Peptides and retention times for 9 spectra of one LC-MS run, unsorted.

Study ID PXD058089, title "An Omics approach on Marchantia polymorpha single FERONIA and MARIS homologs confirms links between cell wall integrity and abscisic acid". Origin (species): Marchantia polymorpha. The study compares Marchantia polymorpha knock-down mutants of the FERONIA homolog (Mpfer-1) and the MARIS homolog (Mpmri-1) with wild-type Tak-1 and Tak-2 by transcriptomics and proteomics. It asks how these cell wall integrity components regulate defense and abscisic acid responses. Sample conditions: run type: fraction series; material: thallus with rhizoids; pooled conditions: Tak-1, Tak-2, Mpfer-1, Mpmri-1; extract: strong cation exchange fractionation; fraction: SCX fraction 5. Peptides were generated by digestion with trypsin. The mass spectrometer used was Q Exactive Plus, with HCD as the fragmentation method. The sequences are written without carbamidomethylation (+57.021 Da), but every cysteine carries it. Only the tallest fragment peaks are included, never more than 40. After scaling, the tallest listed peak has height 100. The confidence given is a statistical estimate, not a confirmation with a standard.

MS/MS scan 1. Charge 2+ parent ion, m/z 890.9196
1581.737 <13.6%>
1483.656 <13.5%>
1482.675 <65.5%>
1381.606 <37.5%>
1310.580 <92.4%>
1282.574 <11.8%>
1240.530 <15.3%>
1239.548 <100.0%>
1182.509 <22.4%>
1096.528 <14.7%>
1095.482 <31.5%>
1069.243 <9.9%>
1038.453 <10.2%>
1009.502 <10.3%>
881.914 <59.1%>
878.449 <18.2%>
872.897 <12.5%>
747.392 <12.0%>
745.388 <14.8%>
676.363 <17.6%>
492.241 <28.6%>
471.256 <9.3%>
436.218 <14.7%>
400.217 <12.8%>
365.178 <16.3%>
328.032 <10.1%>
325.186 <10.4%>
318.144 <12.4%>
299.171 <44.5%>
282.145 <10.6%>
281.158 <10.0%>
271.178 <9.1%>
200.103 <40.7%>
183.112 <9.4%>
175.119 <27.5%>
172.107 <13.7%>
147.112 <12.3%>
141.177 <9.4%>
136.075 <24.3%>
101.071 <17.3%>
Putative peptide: QAVTAAGSGCMAALSTER (0.99)
Marked peaks:
1581.737 <13.6%> (y16)
1483.656 <13.5%> (?)
1482.675 <65.5%> (y15)
1381.606 <37.5%> (y14)
1310.580 <92.4%> (y13)
1282.574 <11.8%> (?)
1240.530 <15.3%> (?)
1239.548 <100.0%> (y12)
1182.509 <22.4%> (y11)
1096.528 <14.7%> (?)
1095.482 <31.5%> (y10)
1069.243 <9.9%> (?)
1038.453 <10.2%> (y9)
1009.502 <10.3%> (?)
881.914 <59.1%> (p-H2O 2+)
878.449 <18.2%> (y8)
872.897 <12.5%> (?)
747.392 <12.0%> (y7)
745.388 <14.8%> (?)
676.363 <17.6%> (y6)
492.241 <28.6%> (y4)
471.256 <9.3%> (b5)
436.218 <14.7%> (?)
400.217 <12.8%> (b4)
365.178 <16.3%> (?)
328.032 <10.1%> (?)
325.186 <10.4%> (?)
318.144 <12.4%> (?)
299.171 <44.5%> (b3)
282.145 <10.6%> (b3-NH3)
281.158 <10.0%> (b3-H2O)
271.178 <9.1%> (a3)
200.103 <40.7%> (b2)
183.112 <9.4%> (?)
175.119 <27.5%> (y1)
172.107 <13.7%> (a2)
147.112 <12.3%> (?)
141.177 <9.4%> (?)
136.075 <24.3%> (?)
101.071 <17.3%> (a1)
RT: 58.7 min

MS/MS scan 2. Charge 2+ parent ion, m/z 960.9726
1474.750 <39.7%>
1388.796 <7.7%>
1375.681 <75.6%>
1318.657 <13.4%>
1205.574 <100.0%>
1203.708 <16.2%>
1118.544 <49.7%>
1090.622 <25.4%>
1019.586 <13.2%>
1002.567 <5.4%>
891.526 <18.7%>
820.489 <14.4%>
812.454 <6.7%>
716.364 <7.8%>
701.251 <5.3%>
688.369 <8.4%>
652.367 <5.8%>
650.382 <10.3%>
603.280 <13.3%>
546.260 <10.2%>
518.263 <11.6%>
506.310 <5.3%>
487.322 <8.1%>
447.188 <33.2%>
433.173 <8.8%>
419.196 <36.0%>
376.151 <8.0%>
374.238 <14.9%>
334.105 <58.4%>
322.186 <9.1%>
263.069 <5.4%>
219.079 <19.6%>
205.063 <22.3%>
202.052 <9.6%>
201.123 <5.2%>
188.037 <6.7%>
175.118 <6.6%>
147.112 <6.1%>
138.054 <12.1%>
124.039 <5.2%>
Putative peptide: AM(ox)DIVGISPEEQEAIFR (0.99)
Marked peaks:
1474.750 <39.7%> (y13)
1388.796 <7.7%> (?)
1375.681 <75.6%> (y12)
1318.657 <13.4%> (y11)
1205.574 <100.0%> (y10)
1203.708 <16.2%> (?)
1118.544 <49.7%> (y9)
1090.622 <25.4%> (?)
1019.586 <13.2%> (?)
1002.567 <5.4%> (?)
891.526 <18.7%> (?)
820.489 <14.4%> (?)
812.454 <6.7%> (?)
716.364 <7.8%> (b7)
701.251 <5.3%> (?)
688.369 <8.4%> (a7)
652.367 <5.8%> (b7-CH4SO)
650.382 <10.3%> (?)
603.280 <13.3%> (b6)
546.260 <10.2%> (b5)
518.263 <11.6%> (a5)
506.310 <5.3%> (y4)
487.322 <8.1%> (?)
447.188 <33.2%> (b4)
433.173 <8.8%> (?)
419.196 <36.0%> (a4)
376.151 <8.0%> (int(M(ox)DI))
374.238 <14.9%> (?)
334.105 <58.4%> (b3)
322.186 <9.1%> (y2)
263.069 <5.4%> (int(M(ox)D))
219.079 <19.6%> (b2)
205.063 <22.3%> (?)
202.052 <9.6%> (?)
201.123 <5.2%> (int(IS))
188.037 <6.7%> (?)
175.118 <6.6%> (y1)
147.112 <6.1%> (?)
138.054 <12.1%> (?)
124.039 <5.2%> (?)
Likely interfering peptide: GM(ox)VDNGQLAQAGLYLGGLK (2+), giving y1 = 147.11; b2 = 205.06; y4 = 374.24; y5 = 487.32; y6 = 650.38; y8 = 820.49; y9 = 891.53; y10 = 1019.59; y11 = 1090.62; y12 = 1203.71
RT: 83.4 min

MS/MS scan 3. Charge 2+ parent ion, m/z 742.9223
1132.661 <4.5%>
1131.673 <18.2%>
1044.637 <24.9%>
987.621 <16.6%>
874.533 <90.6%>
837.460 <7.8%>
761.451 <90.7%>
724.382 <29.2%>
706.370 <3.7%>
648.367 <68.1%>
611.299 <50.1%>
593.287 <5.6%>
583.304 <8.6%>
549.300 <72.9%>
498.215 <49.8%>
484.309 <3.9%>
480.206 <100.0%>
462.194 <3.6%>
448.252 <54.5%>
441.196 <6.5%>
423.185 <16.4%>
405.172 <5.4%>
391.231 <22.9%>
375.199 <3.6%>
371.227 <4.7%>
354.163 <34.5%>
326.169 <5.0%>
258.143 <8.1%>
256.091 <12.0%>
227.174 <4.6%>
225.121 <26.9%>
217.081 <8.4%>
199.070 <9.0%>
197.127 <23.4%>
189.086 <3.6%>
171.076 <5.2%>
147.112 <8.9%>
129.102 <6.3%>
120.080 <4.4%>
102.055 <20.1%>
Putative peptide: (pyro)-QLESGLLLVTGPFK (0.99)
Marked peaks:
1132.661 <4.5%> (?)
1131.673 <18.2%> (y11)
1044.637 <24.9%> (y10)
987.621 <16.6%> (y9)
874.533 <90.6%> (y8)
837.460 <7.8%> (b8)
761.451 <90.7%> (y7)
724.382 <29.2%> (b7)
706.370 <3.7%> (b7-H2O)
648.367 <68.1%> (y6)
611.299 <50.1%> (b6)
593.287 <5.6%> (b6-H2O)
583.304 <8.6%> (a6)
549.300 <72.9%> (y5)
498.215 <49.8%> (b5)
484.309 <3.9%> (?)
480.206 <100.0%> (b5-H2O)
462.194 <3.6%> (?)
448.252 <54.5%> (y4)
441.196 <6.5%> (b4)
423.185 <16.4%> (b4-H2O)
405.172 <5.4%> (?)
391.231 <22.9%> (y3)
375.199 <3.6%> (?)
371.227 <4.7%> (int(SGLL))
354.163 <34.5%> (b3)
326.169 <5.0%> (a3)
258.143 <8.1%> (int(SGL))
256.091 <12.0%> (?)
227.174 <4.6%> (int(LL))
225.121 <26.9%> (b2)
217.081 <8.4%> (int(ES))
199.070 <9.0%> (int(ES-H2O))
197.127 <23.4%> (a2)
189.086 <3.6%> (int(ES-CO))
171.076 <5.2%> (?)
147.112 <8.9%> (y1)
129.102 <6.3%> (y1-H2O)
120.080 <4.4%> (imm. F)
102.055 <20.1%> (imm. E)
RT: 98.8 min

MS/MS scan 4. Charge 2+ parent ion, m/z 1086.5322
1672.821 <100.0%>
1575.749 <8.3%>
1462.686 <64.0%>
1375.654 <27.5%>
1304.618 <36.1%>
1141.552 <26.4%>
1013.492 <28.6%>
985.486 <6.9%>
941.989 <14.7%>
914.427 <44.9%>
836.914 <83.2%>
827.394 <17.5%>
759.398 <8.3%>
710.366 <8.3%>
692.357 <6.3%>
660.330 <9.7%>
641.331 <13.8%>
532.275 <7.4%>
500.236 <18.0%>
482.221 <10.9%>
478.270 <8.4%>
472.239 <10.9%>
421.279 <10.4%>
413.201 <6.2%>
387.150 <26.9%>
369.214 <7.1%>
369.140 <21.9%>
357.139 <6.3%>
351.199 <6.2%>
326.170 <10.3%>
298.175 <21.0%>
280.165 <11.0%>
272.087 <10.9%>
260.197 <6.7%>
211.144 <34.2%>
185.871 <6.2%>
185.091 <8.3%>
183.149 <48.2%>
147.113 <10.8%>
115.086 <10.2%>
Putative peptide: DSSPLPISAYQVSGEYSMIK (0.99)
Marked peaks:
1672.821 <100.0%> (y15)
1575.749 <8.3%> (?)
1462.686 <64.0%> (y13)
1375.654 <27.5%> (y12)
1304.618 <36.1%> (y11)
1141.552 <26.4%> (y10)
1013.492 <28.6%> (y9)
985.486 <6.9%> (?)
941.989 <14.7%> (y17 2+)
914.427 <44.9%> (y8)
836.914 <83.2%> (y15 2+)
827.394 <17.5%> (y7)
759.398 <8.3%> (?)
710.366 <8.3%> (b7)
692.357 <6.3%> (b7-H2O)
660.330 <9.7%> (int(PISAYQ))
641.331 <13.8%> (y5)
532.275 <7.4%> (int(PISAY))
500.236 <18.0%> (b5)
482.221 <10.9%> (b5-H2O)
478.270 <8.4%> (y4)
472.239 <10.9%> (a5)
421.279 <10.4%> (int(PLPI))
413.201 <6.2%> (?)
387.150 <26.9%> (b4)
369.214 <7.1%> (int(PISA))
369.140 <21.9%> (b4-H2O)
357.139 <6.3%> (?)
351.199 <6.2%> (?)
326.170 <10.3%> (?)
298.175 <21.0%> (int(SPL))
280.165 <11.0%> (int(SPL-H2O))
272.087 <10.9%> (b3-H2O)
260.197 <6.7%> (y2)
211.144 <34.2%> (int(PL))
185.871 <6.2%> (?)
185.091 <8.3%> (int(SP))
183.149 <48.2%> (int(PL-CO))
147.113 <10.8%> (y1)
115.086 <10.2%> (?)
RT: 87.0 min

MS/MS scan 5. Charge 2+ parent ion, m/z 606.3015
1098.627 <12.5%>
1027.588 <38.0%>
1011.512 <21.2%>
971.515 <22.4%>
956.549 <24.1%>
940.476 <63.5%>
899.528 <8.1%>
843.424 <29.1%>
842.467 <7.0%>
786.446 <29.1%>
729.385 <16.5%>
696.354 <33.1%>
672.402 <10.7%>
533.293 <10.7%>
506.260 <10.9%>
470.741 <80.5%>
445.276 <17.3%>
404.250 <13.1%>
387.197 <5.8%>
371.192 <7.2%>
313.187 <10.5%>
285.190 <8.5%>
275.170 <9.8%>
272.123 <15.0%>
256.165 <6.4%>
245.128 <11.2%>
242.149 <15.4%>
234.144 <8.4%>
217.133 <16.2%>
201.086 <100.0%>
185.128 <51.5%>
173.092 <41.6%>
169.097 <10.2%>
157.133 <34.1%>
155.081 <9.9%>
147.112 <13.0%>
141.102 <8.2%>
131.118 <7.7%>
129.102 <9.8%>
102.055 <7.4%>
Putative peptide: AEAPFYEGLSK (0.99)
Marked peaks:
1098.627 <12.5%> (?)
1027.588 <38.0%> (?)
1011.512 <21.2%> (y9)
971.515 <22.4%> (?)
956.549 <24.1%> (?)
940.476 <63.5%> (y8)
899.528 <8.1%> (?)
843.424 <29.1%> (y7)
842.467 <7.0%> (?)
786.446 <29.1%> (?)
729.385 <16.5%> (?)
696.354 <33.1%> (y6)
672.402 <10.7%> (?)
533.293 <10.7%> (y5)
506.260 <10.9%> (y9 2+)
470.741 <80.5%> (y8 2+)
445.276 <17.3%> (?)
404.250 <13.1%> (y4)
387.197 <5.8%> (?)
371.192 <7.2%> (?)
313.187 <10.5%> (?)
285.190 <8.5%> (?)
275.170 <9.8%> (?)
272.123 <15.0%> (b3)
256.165 <6.4%> (?)
245.128 <11.2%> (int(PF))
242.149 <15.4%> (?)
234.144 <8.4%> (y2)
217.133 <16.2%> (int(PF-CO))
201.086 <100.0%> (b2)
185.128 <51.5%> (?)
173.092 <41.6%> (a2)
169.097 <10.2%> (int(AP))
157.133 <34.1%> (?)
155.081 <9.9%> (?)
147.112 <13.0%> (y1)
141.102 <8.2%> (int(AP-CO))
131.118 <7.7%> (?)
129.102 <9.8%> (y1-H2O)
102.055 <7.4%> (imm. E)
Likely interfering peptide: IAAGLNNLGIQK (2+), giving b2 = 185.13; b3 = 256.17; y2 = 275.17; b4 = 313.19; y4 = 445.28; y6 = 672.40; y7 = 786.45; y8 = 899.53; y9 = 956.55; y10 = 1027.59; y11 = 1098.63
RT: 63.4 min

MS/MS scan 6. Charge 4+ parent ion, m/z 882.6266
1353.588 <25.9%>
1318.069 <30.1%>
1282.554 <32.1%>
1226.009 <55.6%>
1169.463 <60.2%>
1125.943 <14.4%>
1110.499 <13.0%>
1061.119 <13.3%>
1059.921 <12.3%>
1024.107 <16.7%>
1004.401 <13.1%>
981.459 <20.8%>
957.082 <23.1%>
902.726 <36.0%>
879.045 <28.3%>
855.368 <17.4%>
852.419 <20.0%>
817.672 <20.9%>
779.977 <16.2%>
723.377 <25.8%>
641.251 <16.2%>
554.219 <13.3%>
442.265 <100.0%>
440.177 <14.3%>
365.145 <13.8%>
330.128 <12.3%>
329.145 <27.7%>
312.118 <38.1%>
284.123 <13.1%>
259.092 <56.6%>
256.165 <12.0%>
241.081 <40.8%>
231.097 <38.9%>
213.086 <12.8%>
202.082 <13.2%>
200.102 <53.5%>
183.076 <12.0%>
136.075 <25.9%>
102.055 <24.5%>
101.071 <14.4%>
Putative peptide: EEAQNSYAALLSDQHEEEDEEEEEGSHPPTK (0.99)
Marked peaks:
1353.588 <25.9%> (y24 2+)
1318.069 <30.1%> (y23 2+)
1282.554 <32.1%> (y22 2+)
1226.009 <55.6%> (y21 2+)
1169.463 <60.2%> (y20 2+)
1125.943 <14.4%> (y19 2+)
1110.499 <13.0%> (y10)
1061.119 <13.3%> (?)
1059.921 <12.3%> (y18-NH3 2+)
1024.107 <16.7%> (y27 3+)
1004.401 <13.1%> (y17 2+)
981.459 <20.8%> (y9)
957.082 <23.1%> (y25 3+)
902.726 <36.0%> (y24 3+)
879.045 <28.3%> (y23 3+)
855.368 <17.4%> (y22 3+)
852.419 <20.0%> (y8)
817.672 <20.9%> (y21 3+)
779.977 <16.2%> (y20 3+)
723.377 <25.8%> (y7)
641.251 <16.2%> (b6-H2O)
554.219 <13.3%> (b5-H2O)
442.265 <100.0%> (y4)
440.177 <14.3%> (b4-H2O)
365.145 <13.8%> (int(NSY))
330.128 <12.3%> (b3)
329.145 <27.7%> (int(EAQ))
312.118 <38.1%> (b3-H2O)
284.123 <13.1%> (?)
259.092 <56.6%> (b2)
256.165 <12.0%> (int(AAL))
241.081 <40.8%> (b2-H2O)
231.097 <38.9%> (a2)
213.086 <12.8%> (?)
202.082 <13.2%> (int(NS))
200.102 <53.5%> (int(AQ))
183.076 <12.0%> (?)
136.075 <25.9%> (imm. Y)
102.055 <24.5%> (a1)
101.071 <14.4%> (imm. Q)
RT: 66.2 min

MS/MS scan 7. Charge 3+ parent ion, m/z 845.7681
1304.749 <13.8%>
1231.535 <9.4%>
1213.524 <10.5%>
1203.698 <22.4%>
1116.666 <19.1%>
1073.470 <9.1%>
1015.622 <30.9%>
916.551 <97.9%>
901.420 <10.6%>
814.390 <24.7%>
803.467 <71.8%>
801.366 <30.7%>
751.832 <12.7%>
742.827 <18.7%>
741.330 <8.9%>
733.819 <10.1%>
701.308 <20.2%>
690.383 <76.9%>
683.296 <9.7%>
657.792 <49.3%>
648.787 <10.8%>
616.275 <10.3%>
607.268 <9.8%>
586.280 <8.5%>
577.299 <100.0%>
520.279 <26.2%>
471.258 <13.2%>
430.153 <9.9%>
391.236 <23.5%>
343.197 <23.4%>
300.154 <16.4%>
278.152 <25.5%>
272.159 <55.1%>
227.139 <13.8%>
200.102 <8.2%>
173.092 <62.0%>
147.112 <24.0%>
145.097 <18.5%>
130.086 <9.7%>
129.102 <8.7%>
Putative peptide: TAVAQDDISGDGTTSTVLLIGELMK (0.99)
Marked peaks:
1304.749 <13.8%> (y12)
1231.535 <9.4%> (b13)
1213.524 <10.5%> (b13-H2O)
1203.698 <22.4%> (y11)
1116.666 <19.1%> (y10)
1073.470 <9.1%> (b11)
1015.622 <30.9%> (y9)
916.551 <97.9%> (y8)
901.420 <10.6%> (b9)
814.390 <24.7%> (b8)
803.467 <71.8%> (y7)
801.366 <30.7%> (?)
751.832 <12.7%> (?)
742.827 <18.7%> (?)
741.330 <8.9%> (?)
733.819 <10.1%> (?)
701.308 <20.2%> (b7)
690.383 <76.9%> (y6)
683.296 <9.7%> (b7-H2O)
657.792 <49.3%> (?)
648.787 <10.8%> (?)
616.275 <10.3%> (?)
607.268 <9.8%> (?)
586.280 <8.5%> (b6)
577.299 <100.0%> (y5)
520.279 <26.2%> (y4)
471.258 <13.2%> (b5)
430.153 <9.9%> (int(AQDD))
391.236 <23.5%> (y3)
343.197 <23.4%> (b4)
300.154 <16.4%> (int(IGE))
278.152 <25.5%> (y2)
272.159 <55.1%> (b3)
227.139 <13.8%> (?)
200.102 <8.2%> (int(AQ))
173.092 <62.0%> (b2)
147.112 <24.0%> (y1)
145.097 <18.5%> (a2)
130.086 <9.7%> (y1-NH3)
129.102 <8.7%> (y1-H2O)
RT: 96.9 min

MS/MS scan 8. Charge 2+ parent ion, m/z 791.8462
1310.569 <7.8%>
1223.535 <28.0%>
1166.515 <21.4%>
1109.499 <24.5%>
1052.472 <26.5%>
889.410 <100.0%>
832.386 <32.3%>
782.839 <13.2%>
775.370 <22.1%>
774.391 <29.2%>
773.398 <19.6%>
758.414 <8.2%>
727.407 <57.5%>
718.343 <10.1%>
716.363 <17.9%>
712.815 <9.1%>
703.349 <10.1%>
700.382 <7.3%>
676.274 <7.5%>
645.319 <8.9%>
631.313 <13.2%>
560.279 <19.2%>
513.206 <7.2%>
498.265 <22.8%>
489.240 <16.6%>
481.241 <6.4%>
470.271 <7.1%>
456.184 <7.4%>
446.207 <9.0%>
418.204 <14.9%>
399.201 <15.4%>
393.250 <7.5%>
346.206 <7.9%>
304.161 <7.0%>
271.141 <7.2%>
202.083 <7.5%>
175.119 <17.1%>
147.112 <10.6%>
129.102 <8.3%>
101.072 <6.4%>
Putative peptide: ASGGSGGGYGGGSAAANER (0.99)
Marked peaks:
1310.569 <7.8%> (y15)
1223.535 <28.0%> (y14)
1166.515 <21.4%> (y13)
1109.499 <24.5%> (y12)
1052.472 <26.5%> (y11)
889.410 <100.0%> (y10)
832.386 <32.3%> (y9)
782.839 <13.2%> (p-H2O 2+)
775.370 <22.1%> (y8)
774.391 <29.2%> (?)
773.398 <19.6%> (?)
758.414 <8.2%> (?)
727.407 <57.5%> (?)
718.343 <10.1%> (y7)
716.363 <17.9%> (?)
712.815 <9.1%> (y17 2+)
703.349 <10.1%> (?)
700.382 <7.3%> (?)
676.274 <7.5%> (?)
645.319 <8.9%> (?)
631.313 <13.2%> (y6)
560.279 <19.2%> (y5)
513.206 <7.2%> (b8-H2O)
498.265 <22.8%> (?)
489.240 <16.6%> (y4)
481.241 <6.4%> (?)
470.271 <7.1%> (?)
456.184 <7.4%> (b7-H2O)
446.207 <9.0%> (?)
418.204 <14.9%> (y3)
399.201 <15.4%> (?)
393.250 <7.5%> (?)
346.206 <7.9%> (?)
304.161 <7.0%> (y2)
271.141 <7.2%> (?)
202.083 <7.5%> (int(SGG))
175.119 <17.1%> (y1)
147.112 <10.6%> (?)
129.102 <8.3%> (?)
101.072 <6.4%> (?)
RT: 17.8 min

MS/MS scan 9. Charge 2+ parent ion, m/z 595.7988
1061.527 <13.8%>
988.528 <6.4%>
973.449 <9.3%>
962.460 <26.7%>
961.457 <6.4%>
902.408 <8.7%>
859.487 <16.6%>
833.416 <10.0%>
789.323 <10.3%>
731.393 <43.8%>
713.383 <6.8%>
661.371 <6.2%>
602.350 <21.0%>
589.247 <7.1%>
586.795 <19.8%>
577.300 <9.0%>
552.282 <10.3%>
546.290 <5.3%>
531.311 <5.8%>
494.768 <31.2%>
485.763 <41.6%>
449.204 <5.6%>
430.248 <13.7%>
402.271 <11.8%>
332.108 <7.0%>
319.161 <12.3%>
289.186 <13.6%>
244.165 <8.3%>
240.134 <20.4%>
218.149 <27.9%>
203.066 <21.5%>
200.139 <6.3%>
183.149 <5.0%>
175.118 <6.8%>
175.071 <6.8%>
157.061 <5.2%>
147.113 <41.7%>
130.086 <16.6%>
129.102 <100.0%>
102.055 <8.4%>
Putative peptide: SDEKEAELAAK (0.99)
Marked peaks:
1061.527 <13.8%> (?)
988.528 <6.4%> (y9)
973.449 <9.3%> (b9)
962.460 <26.7%> (?)
961.457 <6.4%> (?)
902.408 <8.7%> (b8)
859.487 <16.6%> (y8)
833.416 <10.0%> (?)
789.323 <10.3%> (b7)
731.393 <43.8%> (y7)
713.383 <6.8%> (y7-H2O)
661.371 <6.2%> (?)
602.350 <21.0%> (y6)
589.247 <7.1%> (b5)
586.795 <19.8%> (p-H2O 2+)
577.300 <9.0%> (?)
552.282 <10.3%> (y10 2+)
546.290 <5.3%> (?)
531.311 <5.8%> (y5)
494.768 <31.2%> (y9 2+)
485.763 <41.6%> (y9-H2O 2+)
449.204 <5.6%> (?)
430.248 <13.7%> (y8 2+)
402.271 <11.8%> (y4)
332.108 <7.0%> (b3)
319.161 <12.3%> (?)
289.186 <13.6%> (y3)
244.165 <8.3%> (?)
240.134 <20.4%> (?)
218.149 <27.9%> (y2)
203.066 <21.5%> (b2)
200.139 <6.3%> (y2-H2O)
183.149 <5.0%> (?)
175.118 <6.8%> (?)
175.071 <6.8%> (a2)
157.061 <5.2%> (?)
147.113 <41.7%> (y1)
130.086 <16.6%> (y1-NH3)
129.102 <100.0%> (y1-H2O)
102.055 <8.4%> (imm. E)
RT: 16.9 min